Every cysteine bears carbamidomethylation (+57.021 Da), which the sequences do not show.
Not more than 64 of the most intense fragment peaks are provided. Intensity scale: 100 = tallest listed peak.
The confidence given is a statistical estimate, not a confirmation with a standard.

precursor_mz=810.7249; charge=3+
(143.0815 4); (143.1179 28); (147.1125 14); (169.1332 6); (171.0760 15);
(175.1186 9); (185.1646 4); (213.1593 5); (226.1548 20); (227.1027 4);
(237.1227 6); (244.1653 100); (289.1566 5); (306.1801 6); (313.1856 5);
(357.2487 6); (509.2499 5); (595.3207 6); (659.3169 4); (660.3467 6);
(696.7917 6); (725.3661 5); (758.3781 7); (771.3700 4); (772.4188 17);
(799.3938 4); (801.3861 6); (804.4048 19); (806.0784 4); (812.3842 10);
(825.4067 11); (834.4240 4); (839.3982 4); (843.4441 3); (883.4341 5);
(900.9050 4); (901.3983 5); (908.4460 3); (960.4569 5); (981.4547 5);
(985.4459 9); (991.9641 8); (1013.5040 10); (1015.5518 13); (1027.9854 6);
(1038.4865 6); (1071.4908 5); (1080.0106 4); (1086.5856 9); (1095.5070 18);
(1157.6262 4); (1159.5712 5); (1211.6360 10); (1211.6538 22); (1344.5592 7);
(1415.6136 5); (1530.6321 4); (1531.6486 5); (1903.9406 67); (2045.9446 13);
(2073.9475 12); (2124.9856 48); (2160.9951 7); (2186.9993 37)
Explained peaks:
| m/z | ion |
|---|---|
| 147.1125 | y1 +K |
| 244.1653 | y2 +P |
| 357.2487 | y3 +L |
| 1015.5518 | y9 |
| 1086.5856 | y10 +A |
| 1157.6262 | y11 +A |
| 991.9641 | y17++ |
| 2124.9856 | y19 +AA |
| 306.1801 | b2 +YK[Methyl] |
| 595.3207 | b5 +AAF |
| 825.4067 | b7 +TE |
| 985.4459 | b8 +C |
| 1344.5592 | b11 +CQA |
| 1415.6136 | b12 +A |
| 1530.6321 | b13 +D |
| 900.9050 | b16++ +KAA |
| 2073.9475 | b18 +CL |
| 2186.9993 | b19 +L |
| 226.1548 | y2-H2O |
| 289.1566 | b2-NH3 |
| 143.0815 | int(AA) |
| 1531.6486 | b13 13C |
Shortlist:
1. YK[Methyl]AAFTECCQAADKAACLLPK (85%)
2. something else (15%)
Mods: methylation on K2 | Molecular formula: C105H168N28O32S3 | Calculated monoisotopic mass: 2429.1542 Da | Precursor mass error: -0.5 ppm | Explained intensity: 46% | Cleavages seen: 13 of 20 | Protein's organism: Homo sapiens | Precursor neutral mass: 2429.153 Da | Residues the ladder does not order: Y1-K2, T6-E7, C9-Q10, K14-A16, C17-L18

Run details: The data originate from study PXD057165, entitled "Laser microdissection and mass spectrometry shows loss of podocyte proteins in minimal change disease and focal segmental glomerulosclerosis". Organism: Homo sapiens. Recorded for this sample: material: kidney glomeruli (laser-microdissected, FFPE biopsy); clinical group: minimal change disease. Protease used: trypsin. MS used: Q Exactive.